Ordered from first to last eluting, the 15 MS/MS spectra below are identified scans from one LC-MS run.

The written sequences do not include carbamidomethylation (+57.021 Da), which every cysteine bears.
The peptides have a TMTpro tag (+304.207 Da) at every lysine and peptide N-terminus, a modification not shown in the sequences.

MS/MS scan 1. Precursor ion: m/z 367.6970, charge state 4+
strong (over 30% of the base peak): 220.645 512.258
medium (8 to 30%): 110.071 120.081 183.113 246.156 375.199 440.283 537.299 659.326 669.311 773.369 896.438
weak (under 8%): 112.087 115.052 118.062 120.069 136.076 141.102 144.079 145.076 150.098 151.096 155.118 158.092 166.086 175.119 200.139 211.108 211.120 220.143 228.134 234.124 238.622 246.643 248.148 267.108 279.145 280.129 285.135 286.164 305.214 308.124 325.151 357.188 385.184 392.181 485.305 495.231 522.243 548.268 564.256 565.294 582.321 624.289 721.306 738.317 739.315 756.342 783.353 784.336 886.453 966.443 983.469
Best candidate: YNLNFHEAR (prob. 99%)
Explained peaks: {"110.07": "imm. H", "112.09": "imm. R-NH3", "120.08": "imm. F", "136.08": "imm. Y", "158.09": "y1-NH3", "175.12": "y1", "200.14": "internal NL-CO", "228.13": "internal NL", "246.16": "y2", "267.11": "internal HE", "285.14": "internal FH", "305.21": "intact tag", "357.19": "y3-H2O", "375.20": "y3", "440.28": "a1", "495.23": "y4-NH3", "512.26": "y4", "565.29": "b2-NH3", "582.32": "b2", "659.33": "y5", "756.34": "y6-NH3", "773.37": "y6", "886.45": "y7", "983.47": "y8-NH3"}

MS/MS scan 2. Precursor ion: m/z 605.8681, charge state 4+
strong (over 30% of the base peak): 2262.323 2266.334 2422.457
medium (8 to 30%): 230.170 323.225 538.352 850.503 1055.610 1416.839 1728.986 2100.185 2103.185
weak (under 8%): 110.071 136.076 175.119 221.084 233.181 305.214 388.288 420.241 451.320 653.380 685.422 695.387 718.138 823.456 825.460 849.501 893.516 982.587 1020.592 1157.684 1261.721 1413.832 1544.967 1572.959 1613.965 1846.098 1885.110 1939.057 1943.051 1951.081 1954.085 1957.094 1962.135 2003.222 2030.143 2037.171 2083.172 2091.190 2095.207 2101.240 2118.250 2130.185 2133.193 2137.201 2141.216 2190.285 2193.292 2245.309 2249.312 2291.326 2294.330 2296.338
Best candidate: DKEASKPVDSK (prob. 90%)
Explained peaks: {"305.21": "intact tag", "420.24": "b1", "451.32": "y1", "538.35": "y2", "653.38": "y3", "849.50": "y5"}

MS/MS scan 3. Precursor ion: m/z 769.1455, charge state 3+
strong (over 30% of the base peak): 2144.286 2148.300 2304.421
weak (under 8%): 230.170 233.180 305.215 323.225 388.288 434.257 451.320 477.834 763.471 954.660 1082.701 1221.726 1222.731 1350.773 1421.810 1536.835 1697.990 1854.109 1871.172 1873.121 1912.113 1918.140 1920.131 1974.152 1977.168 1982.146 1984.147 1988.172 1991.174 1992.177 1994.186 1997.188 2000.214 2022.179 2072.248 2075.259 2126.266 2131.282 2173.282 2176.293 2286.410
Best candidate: EKNLEEAKK (prob. 90%)
Explained peaks: {"305.22": "intact tag", "434.26": "b1", "451.32": "y1", "477.83": "y3++", "763.47": "precursor-NH3+++", "954.66": "y3", "1222.73": "b5"}

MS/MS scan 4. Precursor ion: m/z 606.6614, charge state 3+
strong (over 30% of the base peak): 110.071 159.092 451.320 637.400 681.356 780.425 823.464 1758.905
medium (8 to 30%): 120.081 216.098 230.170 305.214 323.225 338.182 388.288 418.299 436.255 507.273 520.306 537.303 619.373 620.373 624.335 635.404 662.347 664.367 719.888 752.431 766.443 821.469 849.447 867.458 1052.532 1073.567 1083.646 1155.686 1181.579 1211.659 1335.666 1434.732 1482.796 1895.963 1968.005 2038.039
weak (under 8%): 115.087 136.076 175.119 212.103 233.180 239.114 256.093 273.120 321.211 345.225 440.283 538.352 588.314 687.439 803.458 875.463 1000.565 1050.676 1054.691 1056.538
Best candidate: MTSGVSQGEWK (prob. 99%)
Explained peaks: {"159.09": "imm. W", "216.10": "internal SQ", "273.12": "internal SQG", "305.21": "intact tag", "436.26": "b1", "451.32": "y1", "537.30": "b2", "620.37": "y2-NH3", "624.34": "b3", "637.40": "y2", "681.36": "b4", "752.43": "a5", "766.44": "y3", "780.43": "b5", "823.46": "y4", "849.45": "b6-H2O", "867.46": "b6", "1052.53": "b8", "1181.58": "b9"}

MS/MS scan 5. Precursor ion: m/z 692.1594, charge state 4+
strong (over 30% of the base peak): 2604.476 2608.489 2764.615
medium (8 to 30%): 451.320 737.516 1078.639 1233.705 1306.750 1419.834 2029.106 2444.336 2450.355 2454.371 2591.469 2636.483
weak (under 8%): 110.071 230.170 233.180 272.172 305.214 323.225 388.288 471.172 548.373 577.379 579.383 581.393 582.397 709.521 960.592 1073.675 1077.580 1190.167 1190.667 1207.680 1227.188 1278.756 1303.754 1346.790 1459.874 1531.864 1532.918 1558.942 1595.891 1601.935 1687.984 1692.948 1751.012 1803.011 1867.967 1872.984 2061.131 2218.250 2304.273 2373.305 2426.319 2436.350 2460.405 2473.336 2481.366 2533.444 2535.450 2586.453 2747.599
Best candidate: KPEDEVLICIQQRPK (prob. 99%)
Explained peaks: {"305.21": "intact tag", "451.32": "y1", "471.17": "internal PEDE", "548.37": "y2", "709.52": "a1", "737.52": "b1", "960.59": "y5", "1073.68": "y6", "1078.64": "b4", "1207.68": "b5", "1233.71": "y7", "1278.76": "a6", "1306.75": "b6", "1346.79": "y8", "1419.83": "b7", "1459.87": "y9", "1532.92": "b8", "1558.94": "y10", "1687.98": "y11", "1692.95": "b9", "1803.01": "y12", "2029.11": "y14", "2218.25": "b13"}

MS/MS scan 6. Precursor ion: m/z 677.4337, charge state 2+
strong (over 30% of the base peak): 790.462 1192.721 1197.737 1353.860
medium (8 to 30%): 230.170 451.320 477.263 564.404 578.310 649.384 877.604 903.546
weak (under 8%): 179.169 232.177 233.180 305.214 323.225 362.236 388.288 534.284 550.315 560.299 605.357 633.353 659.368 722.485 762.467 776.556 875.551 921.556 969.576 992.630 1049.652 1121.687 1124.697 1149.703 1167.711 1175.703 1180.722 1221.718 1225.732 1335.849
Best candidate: GDTVLLK (prob. 99%)
Explained peaks: {"305.21": "intact tag", "362.24": "b1", "451.32": "y1", "477.26": "b2", "550.32": "a3", "560.30": "b3-H2O", "564.40": "y2", "578.31": "b3", "659.37": "b4-H2O", "762.47": "a5", "776.56": "y4", "790.46": "b5", "875.55": "a6", "877.60": "y5", "903.55": "b6", "992.63": "y6", "1353.86": "precursor"}

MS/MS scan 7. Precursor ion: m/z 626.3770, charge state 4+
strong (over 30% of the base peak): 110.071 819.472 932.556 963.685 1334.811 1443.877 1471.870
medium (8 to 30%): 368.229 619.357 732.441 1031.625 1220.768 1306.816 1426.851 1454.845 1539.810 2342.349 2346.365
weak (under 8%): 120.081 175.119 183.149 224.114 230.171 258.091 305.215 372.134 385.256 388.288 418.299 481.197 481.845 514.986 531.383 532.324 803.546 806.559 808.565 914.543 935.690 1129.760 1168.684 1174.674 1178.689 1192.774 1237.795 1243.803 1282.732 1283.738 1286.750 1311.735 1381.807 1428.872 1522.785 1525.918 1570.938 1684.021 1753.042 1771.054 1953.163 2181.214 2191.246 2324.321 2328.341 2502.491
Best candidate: IIKPCNHVLSLSFPIR (prob. 99%)
Explained peaks: {"110.07": "imm. H", "120.08": "imm. F", "175.12": "y1", "258.09": "internal PC", "305.22": "intact tag", "368.23": "y3-NH3", "372.13": "internal PCN", "385.26": "y3", "418.30": "b1", "531.38": "b2", "532.32": "y4", "619.36": "y5", "732.44": "y6", "819.47": "y7", "914.54": "y8-H2O", "932.56": "y8", "935.69": "a3", "963.69": "b3", "1031.63": "y9", "1168.68": "y10", "1192.77": "a5", "1220.77": "b5", "1282.73": "y11", "1283.74": "y11 13C", "1306.82": "a6", "1334.81": "b6", "1443.88": "a7", "1454.85": "b7-NH3", "1471.87": "b7", "1522.79": "y13-NH3", "1539.81": "y13", "1570.94": "b8", "1684.02": "b9", "1753.04": "b10-H2O", "1771.05": "b10", "1953.16": "b12-H2O", "2502.49": "precursor"}

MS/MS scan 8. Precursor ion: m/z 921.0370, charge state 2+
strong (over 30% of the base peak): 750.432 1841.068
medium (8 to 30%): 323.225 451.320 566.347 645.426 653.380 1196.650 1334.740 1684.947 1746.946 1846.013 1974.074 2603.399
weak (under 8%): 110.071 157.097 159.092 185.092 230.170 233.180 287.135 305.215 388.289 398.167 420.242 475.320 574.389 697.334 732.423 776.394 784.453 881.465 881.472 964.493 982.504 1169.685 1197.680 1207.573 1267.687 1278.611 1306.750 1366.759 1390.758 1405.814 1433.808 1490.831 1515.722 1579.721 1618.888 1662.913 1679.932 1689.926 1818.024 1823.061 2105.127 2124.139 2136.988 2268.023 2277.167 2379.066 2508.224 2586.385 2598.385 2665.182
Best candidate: GIVAPSVEAFDK (prob. 90%)
Explained peaks: {"305.22": "intact tag", "451.32": "y1", "475.32": "b2", "566.35": "y2", "574.39": "b3", "645.43": "b4", "784.45": "y4", "1196.65": "y8", "1267.69": "y9", "1366.76": "y10", "1390.76": "b11", "1841.07": "precursor"}
Another precursor seems to contribute: TCMIATISPGM[Oxidation]ASCENTLNTLR/3 at m/z 921.12, with b3 697.33, b6 982.50, y10 1207.57, y11 1278.61, y14 1579.72

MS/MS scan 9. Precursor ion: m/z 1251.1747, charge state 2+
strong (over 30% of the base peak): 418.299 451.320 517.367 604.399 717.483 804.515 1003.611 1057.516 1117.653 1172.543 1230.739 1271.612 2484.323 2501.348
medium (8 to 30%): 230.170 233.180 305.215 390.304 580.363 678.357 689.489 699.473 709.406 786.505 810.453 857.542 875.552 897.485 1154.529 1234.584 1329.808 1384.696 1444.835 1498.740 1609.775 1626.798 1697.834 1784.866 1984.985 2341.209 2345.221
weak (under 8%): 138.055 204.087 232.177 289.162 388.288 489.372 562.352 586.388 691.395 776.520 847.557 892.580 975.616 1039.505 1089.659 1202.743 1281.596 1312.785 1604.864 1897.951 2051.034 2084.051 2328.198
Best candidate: LVSLSAQNLVDCSTEEK (prob. 99%)
Explained peaks: {"305.22": "intact tag", "390.30": "a1", "418.30": "b1", "451.32": "y1", "489.37": "a2", "517.37": "b2", "562.35": "y2-H2O", "580.36": "y2", "586.39": "b3-H2O", "604.40": "b3", "689.49": "a4", "691.40": "y3-H2O", "699.47": "b4-H2O", "709.41": "y3", "717.48": "b4", "776.52": "a5", "786.51": "b5-H2O", "804.52": "b5", "810.45": "y4", "847.56": "a6", "857.54": "b6-H2O", "875.55": "b6", "897.49": "y5", "975.62": "a7", "1003.61": "b7", "1039.51": "y6-H2O", "1057.52": "y6", "1089.66": "a8", "1117.65": "b8", "1154.53": "y7-H2O", "1172.54": "y7", "1202.74": "a9", "1230.74": "b9", "1271.61": "y8", "1312.79": "b10-NH3", "1329.81": "b10", "1384.70": "y9", "1444.84": "b11", "1498.74": "y10", "1604.86": "b12", "1609.78": "y11-NH3", "1626.80": "y11", "1697.83": "y12", "1784.87": "y13", "1897.95": "y14", "1984.99": "y15", "2051.03": "b16", "2084.05": "y16", "2501.35": "precursor"}

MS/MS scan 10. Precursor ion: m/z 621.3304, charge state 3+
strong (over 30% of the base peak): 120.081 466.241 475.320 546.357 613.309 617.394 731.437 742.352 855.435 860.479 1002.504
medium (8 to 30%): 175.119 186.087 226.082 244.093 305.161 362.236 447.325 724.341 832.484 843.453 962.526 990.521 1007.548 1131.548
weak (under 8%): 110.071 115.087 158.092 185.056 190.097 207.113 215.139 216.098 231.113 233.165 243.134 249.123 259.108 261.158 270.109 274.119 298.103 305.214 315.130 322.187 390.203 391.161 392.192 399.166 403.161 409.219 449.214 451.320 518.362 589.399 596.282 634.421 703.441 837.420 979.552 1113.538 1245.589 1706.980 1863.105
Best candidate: GIAANEFLEFGSFR (prob. 99%)
Explained peaks: {"120.08": "imm. F", "158.09": "y1-NH3", "175.12": "y1", "186.09": "internal AN", "215.14": "internal LE-CO", "216.10": "internal NE-CO", "226.08": "internal NE-H2O", "233.17": "internal FL-CO", "243.13": "internal LE", "244.09": "internal NE", "261.16": "internal FL", "305.16": "y2-NH3", "305.21": "intact tag", "315.13": "internal ANE", "322.19": "y2", "362.24": "b1", "390.20": "internal EFL", "391.16": "internal NEF", "392.19": "y3-NH3", "409.22": "y3", "447.33": "a2", "449.21": "y4-NH3", "466.24": "y4", "475.32": "b2", "518.36": "a3", "546.36": "b3", "589.40": "a4", "596.28": "y5-NH3", "613.31": "y5", "617.39": "b4", "703.44": "a5", "724.34": "y6-H2O", "731.44": "b5", "742.35": "y6", "832.48": "a6", "837.42": "y7-H2O", "843.45": "b6-NH3", "855.44": "y7", "860.48": "b6", "979.55": "a7", "990.52": "b7-NH3", "1002.50": "y8", "1007.55": "b7", "1113.54": "y9-H2O", "1131.55": "y9", "1245.59": "y10"}

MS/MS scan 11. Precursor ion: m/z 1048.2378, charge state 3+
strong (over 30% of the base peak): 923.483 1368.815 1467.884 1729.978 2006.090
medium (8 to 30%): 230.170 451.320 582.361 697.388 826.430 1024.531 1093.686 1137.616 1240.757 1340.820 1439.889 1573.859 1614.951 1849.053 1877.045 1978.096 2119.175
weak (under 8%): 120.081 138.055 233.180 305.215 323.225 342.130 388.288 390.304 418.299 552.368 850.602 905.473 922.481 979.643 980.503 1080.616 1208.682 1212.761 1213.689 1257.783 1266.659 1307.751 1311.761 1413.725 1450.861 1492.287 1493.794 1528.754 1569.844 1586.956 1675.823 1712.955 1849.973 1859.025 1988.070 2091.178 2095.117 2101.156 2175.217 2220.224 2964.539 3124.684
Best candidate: IKENFQVFDFELTPEDMK (prob. 99%)
Explained peaks: {"120.08": "imm. F", "305.22": "intact tag", "342.13": "internal PED", "390.30": "a1", "418.30": "b1", "451.32": "y1", "582.36": "y2", "697.39": "y3", "826.43": "y4", "850.60": "b2", "905.47": "y5-H2O", "923.48": "y5", "979.64": "b3", "1024.53": "y6", "1093.69": "b4", "1137.62": "y7", "1212.76": "a5", "1240.76": "b5", "1266.66": "y8", "1340.82": "a6", "1368.82": "b6", "1413.73": "y9", "1439.89": "a7", "1450.86": "b7-NH3", "1467.88": "b7", "1528.75": "y10", "1586.96": "a8", "1614.95": "b8", "1675.82": "y11", "1712.96": "b9-NH3", "1729.98": "b9", "1849.05": "a10", "1859.03": "b10-H2O", "1877.05": "b10", "1978.10": "a11", "1988.07": "b11-H2O", "2006.09": "b11", "2091.18": "a12", "2101.16": "b12-H2O", "2119.18": "b12", "2220.22": "b13"}

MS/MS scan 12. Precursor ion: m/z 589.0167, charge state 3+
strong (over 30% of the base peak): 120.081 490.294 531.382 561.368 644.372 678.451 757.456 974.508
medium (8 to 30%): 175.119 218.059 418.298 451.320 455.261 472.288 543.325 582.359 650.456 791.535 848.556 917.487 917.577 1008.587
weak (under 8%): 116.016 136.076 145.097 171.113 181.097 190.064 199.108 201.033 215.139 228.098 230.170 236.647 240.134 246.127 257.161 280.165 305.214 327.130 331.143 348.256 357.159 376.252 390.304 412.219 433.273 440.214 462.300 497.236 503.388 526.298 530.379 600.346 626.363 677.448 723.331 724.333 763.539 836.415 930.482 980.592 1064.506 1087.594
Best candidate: ILFIGCITAPTVR (prob. 99%)
Explained peaks: {"120.08": "imm. F", "171.11": "internal IG", "175.12": "y1", "181.10": "internal PT-H2O", "190.06": "internal GC-CO", "199.11": "internal PT", "215.14": "internal IT", "218.06": "internal GC", "236.65": "y4++", "257.16": "y2-NH3", "305.21": "intact tag", "331.14": "internal IGC", "390.30": "a1", "418.30": "b1", "455.26": "y4-NH3", "472.29": "y4", "503.39": "a2", "526.30": "y5-NH3", "531.38": "b2", "543.33": "y5", "626.36": "y6-H2O", "644.37": "y6", "650.46": "a3", "678.45": "b3", "757.46": "y7", "763.54": "a4", "791.54": "b4", "848.56": "b5", "917.49": "y8", "974.51": "y9", "980.59": "a6", "1008.59": "b6", "1087.59": "y10"}

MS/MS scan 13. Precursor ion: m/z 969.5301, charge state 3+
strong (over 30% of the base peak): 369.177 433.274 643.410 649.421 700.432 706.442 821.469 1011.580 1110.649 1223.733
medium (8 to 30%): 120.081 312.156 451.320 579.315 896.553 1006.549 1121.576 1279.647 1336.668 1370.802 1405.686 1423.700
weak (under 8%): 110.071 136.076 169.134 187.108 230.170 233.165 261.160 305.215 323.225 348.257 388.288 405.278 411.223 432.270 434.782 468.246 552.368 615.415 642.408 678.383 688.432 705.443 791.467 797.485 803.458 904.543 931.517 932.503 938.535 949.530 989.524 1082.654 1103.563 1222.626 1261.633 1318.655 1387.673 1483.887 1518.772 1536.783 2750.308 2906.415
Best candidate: QPLGPVDVLFLSGGTDGQDGPTK (prob. 99%)
Explained peaks: {"120.08": "imm. F", "233.17": "internal LF-CO", "261.16": "internal LF", "305.22": "intact tag", "312.16": "internal PVD", "369.18": "internal GPVD", "405.28": "a1", "411.22": "internal PVDV", "433.27": "b1", "451.32": "y1", "552.37": "y2", "579.32": "internal PLGPVD", "615.42": "a3", "643.41": "b3", "649.42": "y3", "688.43": "y4-H2O", "700.43": "b4", "706.44": "y4", "797.49": "b5", "803.46": "y5-H2O", "821.47": "y5", "896.55": "b6", "931.52": "y6-H2O", "932.50": "y6-NH3", "949.53": "y6", "989.52": "y7-NH3", "1006.55": "y7", "1011.58": "b7", "1082.65": "a8", "1103.56": "y8-H2O", "1110.65": "b8", "1121.58": "y8", "1222.63": "y9", "1223.73": "b9", "1261.63": "y10-H2O", "1279.65": "y10", "1318.66": "y11-H2O", "1336.67": "y11", "1370.80": "b10", "1405.69": "y12-H2O", "1423.70": "y12", "1483.89": "b11", "1518.77": "y13-H2O", "1536.78": "y13"}

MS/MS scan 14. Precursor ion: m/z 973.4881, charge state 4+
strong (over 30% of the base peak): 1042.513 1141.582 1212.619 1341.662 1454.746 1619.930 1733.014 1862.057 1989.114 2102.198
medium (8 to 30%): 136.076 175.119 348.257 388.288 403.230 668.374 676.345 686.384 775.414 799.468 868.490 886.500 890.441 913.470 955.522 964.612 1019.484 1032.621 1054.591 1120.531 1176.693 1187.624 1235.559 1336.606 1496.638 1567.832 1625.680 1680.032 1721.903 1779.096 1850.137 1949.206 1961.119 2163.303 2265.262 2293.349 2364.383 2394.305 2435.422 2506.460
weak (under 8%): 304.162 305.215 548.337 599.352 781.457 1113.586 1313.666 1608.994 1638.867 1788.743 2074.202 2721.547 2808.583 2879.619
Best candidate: FFSLSSVDKLEQIYECTDTEDVCIVER (prob. 99%)
Explained peaks: {"136.08": "imm. Y", "175.12": "y1", "304.16": "y2", "305.22": "intact tag", "403.23": "y3", "599.35": "b2", "668.37": "b3-H2O", "676.35": "y5", "686.38": "b3", "775.41": "y6", "781.46": "b4-H2O", "799.47": "b4", "868.49": "b5-H2O", "886.50": "b5", "890.44": "y7", "955.52": "b6-H2O", "1019.48": "y8", "1054.59": "b7-H2O", "1120.53": "y9", "1187.62": "b8", "1235.56": "y10", "1336.61": "y11", "1496.64": "y12", "1619.93": "b9", "1625.68": "y13", "1733.01": "b10", "1788.74": "y14", "1862.06": "b11"}

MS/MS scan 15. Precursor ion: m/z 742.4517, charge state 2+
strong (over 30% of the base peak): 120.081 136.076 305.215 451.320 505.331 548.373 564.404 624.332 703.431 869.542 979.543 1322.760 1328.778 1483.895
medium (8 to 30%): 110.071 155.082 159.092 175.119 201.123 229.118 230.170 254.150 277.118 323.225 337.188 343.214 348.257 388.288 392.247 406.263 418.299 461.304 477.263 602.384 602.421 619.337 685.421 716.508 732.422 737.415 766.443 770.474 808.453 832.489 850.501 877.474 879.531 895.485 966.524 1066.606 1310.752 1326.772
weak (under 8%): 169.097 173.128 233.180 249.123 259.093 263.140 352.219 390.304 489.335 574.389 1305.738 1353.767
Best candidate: IYNALVAFIR (prob. 90%)
Explained peaks: {"120.08": "imm. F", "136.08": "imm. Y", "175.12": "y1", "305.22": "intact tag", "390.30": "a1", "418.30": "b1", "766.44": "b4", "879.53": "b5", "1066.61": "y9", "1483.90": "precursor"}

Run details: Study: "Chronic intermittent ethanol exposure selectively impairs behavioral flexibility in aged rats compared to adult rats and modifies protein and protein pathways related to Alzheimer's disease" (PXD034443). Source organism: Rattus norvegicus. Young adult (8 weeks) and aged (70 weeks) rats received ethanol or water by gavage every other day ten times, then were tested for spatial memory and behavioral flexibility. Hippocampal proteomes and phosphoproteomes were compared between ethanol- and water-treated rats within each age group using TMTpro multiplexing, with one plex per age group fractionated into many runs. Sample conditions: material: hippocampus; time: young adult (8 weeks old at start); tmt mix: ethanol gavage and water gavage rats; fraction: 6. Cleaved with trypsin. Measurements were performed with Q Exactive HF as the instrument.